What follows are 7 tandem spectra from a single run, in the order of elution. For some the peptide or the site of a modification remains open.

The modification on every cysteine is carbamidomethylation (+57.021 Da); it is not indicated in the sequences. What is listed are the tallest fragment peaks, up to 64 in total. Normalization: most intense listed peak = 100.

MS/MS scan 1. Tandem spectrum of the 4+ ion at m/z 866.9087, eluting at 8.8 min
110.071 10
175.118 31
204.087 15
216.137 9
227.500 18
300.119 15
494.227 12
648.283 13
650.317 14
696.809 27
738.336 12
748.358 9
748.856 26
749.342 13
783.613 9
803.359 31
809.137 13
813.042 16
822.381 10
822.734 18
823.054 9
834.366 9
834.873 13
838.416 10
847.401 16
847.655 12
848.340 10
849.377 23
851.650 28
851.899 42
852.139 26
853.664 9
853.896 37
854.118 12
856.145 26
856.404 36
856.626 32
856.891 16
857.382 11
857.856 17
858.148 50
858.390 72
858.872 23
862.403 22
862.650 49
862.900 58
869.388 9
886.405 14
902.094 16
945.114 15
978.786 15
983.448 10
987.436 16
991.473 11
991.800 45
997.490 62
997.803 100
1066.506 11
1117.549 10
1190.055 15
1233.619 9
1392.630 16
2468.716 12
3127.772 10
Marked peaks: y1 +R = 175.118 | y5 = 648.283 | y6 +T = 749.342 | y7 +H = 886.405 | y8 +T = 987.436 | y8++ = 494.227 | y16+++ = 650.317 | y21+++ = 822.381 | b8 = 862.403 | y7-NH3 = 869.388 | y18-NH3++ = 1066.506 | b3-H2O = 300.119 | Imm-H = 110.071
Putative IDs:
- ESTRGTETHSQTAETRPQTQIHTHTTEQDR picked at isotope +1, 40%
- ESTRGTETHSQ[+0.9840]TAETRPQTQIHTHTTEQDR, 15%
- ESTRGTETHSQTAETRPQTQ[+0.9840]IHTHTTEQDR, 15%
- ESTRGTETHSQTAETRPQ[+0.9840]TQIHTHTTEQDR, 10%

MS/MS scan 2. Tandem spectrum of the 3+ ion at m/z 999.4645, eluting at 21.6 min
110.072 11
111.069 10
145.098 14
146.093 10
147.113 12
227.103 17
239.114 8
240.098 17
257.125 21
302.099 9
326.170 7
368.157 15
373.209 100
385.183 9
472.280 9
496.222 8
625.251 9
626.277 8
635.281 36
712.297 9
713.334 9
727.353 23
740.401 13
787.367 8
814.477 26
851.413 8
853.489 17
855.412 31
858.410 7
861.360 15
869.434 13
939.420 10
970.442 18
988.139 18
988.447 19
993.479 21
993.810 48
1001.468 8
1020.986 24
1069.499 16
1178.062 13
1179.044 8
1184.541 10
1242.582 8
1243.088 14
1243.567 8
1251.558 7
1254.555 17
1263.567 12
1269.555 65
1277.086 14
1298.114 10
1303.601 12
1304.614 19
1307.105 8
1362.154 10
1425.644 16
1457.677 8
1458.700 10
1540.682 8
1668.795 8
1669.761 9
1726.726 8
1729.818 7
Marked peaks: y1 +K = 147.113 | y3 +PE = 373.209 | y4 +V = 472.280 | y12 = 1457.677 | y17++ = 1020.986 | y20++ +SQV = 1178.062 | y21++ +E = 1242.582 | b2 +QQ = 257.125 | b3 +Q = 385.183 | b11 = 1303.601 | b24++ = 1425.644 | y22-NH3++ = 1298.114 | y23-NH3++ = 1362.154 | b2-H2O = 239.114 | b2-NH3 = 240.098 | b3-NH3 = 368.157 | b4-NH3 = 496.222 | b5-NH3 = 625.251 | b6-NH3 = 712.297 | b8-NH3 = 939.420 | b21-NH3++ = 1254.555 | parent-H2O+++ = 993.479 | parent-NH3+++ = 993.810 | int(PE) = 227.103 | int(VPE) = 326.170 | Imm-H = 110.072 | y21++ 13C = 1243.088
Putative IDs:
- QQQQESQVPEVHVEQQQQESQVPEK with a sodium ion in place of a proton (+21.982 Da) (unlocalised), 40%

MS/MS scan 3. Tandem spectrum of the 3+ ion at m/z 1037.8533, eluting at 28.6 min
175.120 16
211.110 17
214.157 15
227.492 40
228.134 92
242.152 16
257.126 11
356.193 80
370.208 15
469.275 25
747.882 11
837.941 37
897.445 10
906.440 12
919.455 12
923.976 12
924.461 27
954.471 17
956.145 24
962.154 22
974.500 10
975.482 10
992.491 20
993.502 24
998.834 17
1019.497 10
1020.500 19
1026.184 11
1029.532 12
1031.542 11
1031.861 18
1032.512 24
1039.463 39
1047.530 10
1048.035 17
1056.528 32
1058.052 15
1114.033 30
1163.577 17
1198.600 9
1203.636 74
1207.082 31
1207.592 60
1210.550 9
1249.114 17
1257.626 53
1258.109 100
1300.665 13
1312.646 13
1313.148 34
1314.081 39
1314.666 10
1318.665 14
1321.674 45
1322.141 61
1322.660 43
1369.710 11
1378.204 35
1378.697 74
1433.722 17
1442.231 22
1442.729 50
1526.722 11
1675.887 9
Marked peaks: y1 +R = 175.120 | y8 = 974.500 | y10 +TK = 1203.636 | y11 +N[+0.9840] = 1318.665 | y14++ +SLR = 837.941 | y16++ +GD = 923.976 | y17++ +H = 992.491 | y18++ +Q = 1056.528 | y19++ +D = 1114.033 | y20++ +V = 1163.577 | y21++ +S = 1207.082 | y22++ +T = 1257.626 | y24++ +LQ = 1378.204 | y25++ +Q = 1442.231 | b2 +VQ = 228.134 | b3 +Q = 356.193 | b4 +L = 469.275 | b12 = 1321.674 | b17++ = 954.471 | y11-H2O = 1300.665 | y18-H2O++ = 1047.530 | y22-NH3++ = 1249.114 | y23-H2O++ = 1312.646 | y23-NH3++ = 1313.148 | y25-NH3++ = 1433.722 | b2-NH3 = 211.110 | parent-NH3+++ = 1031.861 | int(QL-CO) = 214.157 | int(QL) = 242.152 | int(QQ) = 257.126 | int(QQL) = 370.208 | y18-H2O++ 13C = 1048.035 | y21++ 13C = 1207.592 | y24++ 13C = 1378.697 | y25++ 13C = 1442.729
Putative IDs:
- VQQLQTSVDQHGDSLRN[+0.9840]TKNEISELNR picked at isotope +1, 80%
- VQQLQTSVDQHGDSLRNTKN[+0.9840]EISELNR picked at isotope +1, 5%

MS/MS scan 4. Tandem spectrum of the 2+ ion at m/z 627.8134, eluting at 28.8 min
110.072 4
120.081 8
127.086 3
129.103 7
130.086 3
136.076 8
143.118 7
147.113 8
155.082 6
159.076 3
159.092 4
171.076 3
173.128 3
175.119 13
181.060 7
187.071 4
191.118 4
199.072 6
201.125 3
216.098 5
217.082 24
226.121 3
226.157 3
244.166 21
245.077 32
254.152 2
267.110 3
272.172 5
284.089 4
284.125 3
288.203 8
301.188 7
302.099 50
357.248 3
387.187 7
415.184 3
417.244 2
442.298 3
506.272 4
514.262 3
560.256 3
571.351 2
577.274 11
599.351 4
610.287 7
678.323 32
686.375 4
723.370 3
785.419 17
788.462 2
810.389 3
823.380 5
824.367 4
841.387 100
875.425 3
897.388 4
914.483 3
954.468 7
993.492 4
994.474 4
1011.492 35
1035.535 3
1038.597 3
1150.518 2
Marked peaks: y1 +K = 147.113 | y2 +P = 244.166 | y3 +L = 357.248 | y5 +VN[+0.9840] = 571.351 | y6 +D = 686.375 | y8 +EV = 914.483 | y9++ +P = 506.272 | b2 +GE = 187.071 | y1-H2O = 129.103 | y1-NH3 = 130.086 | y2-H2O = 226.157 | a2 = 159.076 | a3 = 216.098
Putative IDs:
- GEGPEVDVN[+0.9840]LPK, 90%

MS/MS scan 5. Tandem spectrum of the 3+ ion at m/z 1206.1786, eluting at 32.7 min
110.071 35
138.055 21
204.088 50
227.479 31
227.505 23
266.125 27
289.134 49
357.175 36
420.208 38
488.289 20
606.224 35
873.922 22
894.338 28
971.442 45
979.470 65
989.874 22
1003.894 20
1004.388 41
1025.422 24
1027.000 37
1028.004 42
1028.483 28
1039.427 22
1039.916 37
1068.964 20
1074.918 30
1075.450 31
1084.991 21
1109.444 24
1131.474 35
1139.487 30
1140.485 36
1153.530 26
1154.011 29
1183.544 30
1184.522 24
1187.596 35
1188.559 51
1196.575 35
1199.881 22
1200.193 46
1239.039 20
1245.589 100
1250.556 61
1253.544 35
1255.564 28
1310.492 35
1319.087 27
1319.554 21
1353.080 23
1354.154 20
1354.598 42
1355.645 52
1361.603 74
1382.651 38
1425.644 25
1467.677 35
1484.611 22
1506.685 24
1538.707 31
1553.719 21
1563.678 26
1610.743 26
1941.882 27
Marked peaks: y4 = 488.289 | y8 = 979.470 | y9 +C = 1139.487 | y10 +N = 1253.544 | y11 +T = 1354.598 | y12 +L = 1467.677 | y13 +A = 1538.707 | y15++ +HA = 873.922 | y20++ = 1153.530 | y24++ = 1361.603 | y25++ +K = 1425.644 | b6 = 606.224 | b8 +CK = 894.338 | b12 = 1310.492 | b18++ = 1003.894 | b19++ +A = 1039.427 | b20++ +A = 1074.918 | b21++ +L = 1131.474 | b23++ +TN = 1239.039 | y24-NH3++ = 1353.080 | Imm-H = 110.071 | b18++ 13C = 1004.388 | y9 13C = 1140.485
Putative IDs:
- SDGSCVCKPGFDGLNCDHAALTNCPACYNQVK picked at isotope +1, 90%

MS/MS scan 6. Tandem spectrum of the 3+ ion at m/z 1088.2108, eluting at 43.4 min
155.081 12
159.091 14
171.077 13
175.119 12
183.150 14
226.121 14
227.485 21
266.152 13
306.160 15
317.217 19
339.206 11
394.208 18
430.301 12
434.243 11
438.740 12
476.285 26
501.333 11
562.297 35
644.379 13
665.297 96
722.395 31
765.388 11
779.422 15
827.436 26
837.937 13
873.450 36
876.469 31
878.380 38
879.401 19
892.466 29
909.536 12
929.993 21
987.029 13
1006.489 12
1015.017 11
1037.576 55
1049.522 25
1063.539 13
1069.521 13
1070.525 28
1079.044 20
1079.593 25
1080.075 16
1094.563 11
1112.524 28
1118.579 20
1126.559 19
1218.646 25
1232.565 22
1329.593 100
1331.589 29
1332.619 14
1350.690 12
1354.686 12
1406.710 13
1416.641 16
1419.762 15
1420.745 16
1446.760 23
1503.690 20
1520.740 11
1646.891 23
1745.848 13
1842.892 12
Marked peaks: y1 +R = 175.119 | y2 +M = 306.160 | y7 = 878.380 | y11 = 1329.593 | y11++ = 665.297 | y12 +S = 1416.641 | y20++ = 1112.524 | b3 +AGP = 226.121 | b5 +PA = 394.208 | b7 +PA = 562.297 | b10 +PPA = 827.436 | b12 +PI = 1037.576 | b16 = 1419.762 | int(PPA) = 266.152 | int(PLQ) = 339.206 | int(PPAPA) = 434.243 | int(PPAPI) = 476.285
Putative IDs:
- AGPPAPAPPAPIPPSTPLQSSPPEQPQSMEMR picked at isotope +2, 90%

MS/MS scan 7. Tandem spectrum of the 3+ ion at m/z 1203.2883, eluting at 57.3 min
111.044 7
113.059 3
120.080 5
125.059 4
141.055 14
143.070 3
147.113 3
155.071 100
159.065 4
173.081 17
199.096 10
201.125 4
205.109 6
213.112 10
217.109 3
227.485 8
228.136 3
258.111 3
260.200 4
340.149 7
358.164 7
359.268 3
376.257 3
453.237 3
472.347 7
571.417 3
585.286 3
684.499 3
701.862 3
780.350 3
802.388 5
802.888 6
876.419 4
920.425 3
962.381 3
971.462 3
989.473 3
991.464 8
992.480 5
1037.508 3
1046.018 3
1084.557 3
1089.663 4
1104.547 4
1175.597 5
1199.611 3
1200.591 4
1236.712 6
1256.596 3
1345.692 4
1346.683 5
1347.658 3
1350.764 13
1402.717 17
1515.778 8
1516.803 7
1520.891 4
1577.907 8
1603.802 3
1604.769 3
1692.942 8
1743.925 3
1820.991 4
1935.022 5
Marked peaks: y1 +K = 147.113 | y2 +I = 260.200 | y7 = 920.425 | y8 +A = 991.464 | y9 +I = 1104.547 | y10 +A = 1175.597 | y12 +GL = 1345.692 | y13 +G = 1402.717 | y13++ = 701.862 | y14 +I = 1515.778 | b9 = 971.462 | b10 +L = 1084.557 | b11 +D = 1199.611 | b12 +F = 1346.683 | b14++ +QE = 802.388 | b17++ +FLN = 989.473 | b18++ +L = 1046.018 | b18-NH3++ = 1037.508 | int(IGG) = 228.136 | Imm-F = 120.080 | b14++ 13C = 802.888
Putative IDs:
- KLDLNSDGQLDFQEFLNLIGGLAIACHESFIK picked at isotope +2, 90%

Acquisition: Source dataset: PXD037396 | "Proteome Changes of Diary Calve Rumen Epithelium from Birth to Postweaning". The sample material stems from Bos taurus. Recorded for this sample: strain: Holstein; material: rumen epithelium. Proteins were cut into peptides with trypsin. These are HCD spectra acquired on Q Exactive HF.